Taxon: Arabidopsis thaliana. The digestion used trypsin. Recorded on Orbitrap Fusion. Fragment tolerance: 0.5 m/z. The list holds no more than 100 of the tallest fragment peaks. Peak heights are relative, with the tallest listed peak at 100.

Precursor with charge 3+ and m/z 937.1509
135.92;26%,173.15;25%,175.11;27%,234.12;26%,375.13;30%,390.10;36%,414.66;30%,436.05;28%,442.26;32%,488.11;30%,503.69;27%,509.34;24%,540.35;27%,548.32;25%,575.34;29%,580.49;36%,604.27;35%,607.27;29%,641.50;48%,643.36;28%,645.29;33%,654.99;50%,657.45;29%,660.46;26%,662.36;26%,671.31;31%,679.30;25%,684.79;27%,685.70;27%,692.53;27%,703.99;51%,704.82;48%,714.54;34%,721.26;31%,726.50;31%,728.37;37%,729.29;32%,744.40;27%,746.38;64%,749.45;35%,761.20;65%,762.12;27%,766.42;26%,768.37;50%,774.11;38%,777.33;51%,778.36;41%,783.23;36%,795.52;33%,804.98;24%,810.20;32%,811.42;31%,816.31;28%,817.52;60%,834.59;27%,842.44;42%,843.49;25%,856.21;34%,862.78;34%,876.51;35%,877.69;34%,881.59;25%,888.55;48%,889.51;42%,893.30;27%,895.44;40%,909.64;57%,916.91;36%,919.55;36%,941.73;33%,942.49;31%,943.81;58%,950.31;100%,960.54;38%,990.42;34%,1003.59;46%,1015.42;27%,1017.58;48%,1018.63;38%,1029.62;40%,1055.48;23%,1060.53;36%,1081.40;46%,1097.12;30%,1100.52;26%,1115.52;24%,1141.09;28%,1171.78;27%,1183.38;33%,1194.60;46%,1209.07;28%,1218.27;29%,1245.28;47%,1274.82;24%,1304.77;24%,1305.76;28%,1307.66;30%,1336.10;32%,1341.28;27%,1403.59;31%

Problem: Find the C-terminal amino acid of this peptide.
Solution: R, arginine.

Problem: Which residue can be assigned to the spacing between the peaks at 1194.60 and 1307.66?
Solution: A residue mass of 113.08, that of leucine or isoleucine (L/I), matches the observed gap of 113.06.

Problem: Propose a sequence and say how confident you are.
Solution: EAQLAQYNYILVVGETEAATGQVSVR
How sure: high, 99%

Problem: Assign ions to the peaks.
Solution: 175.11 (y1), 645.29 (y6), 746.38 (y7), 817.52 (y8), 888.55 (y9), 1017.58 (y10), 509.34 (y10(2+)), 1304.77 (y13), 1003.59 (y19(2+)), 442.26 (b4), 1194.60 (b10), 1307.66 (b11), 1100.52 (y11-H2O), 744.40 (b13-H2O(2+)), 173.15 (a2), 1018.63 (y10+i)

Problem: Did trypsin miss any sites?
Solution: It has none.

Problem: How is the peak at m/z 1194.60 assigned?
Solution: m/z 1194.60: b10, the first 10 residues (EAQLAQYNYI), charge 1+.

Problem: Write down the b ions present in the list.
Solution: b4, b10 and b11.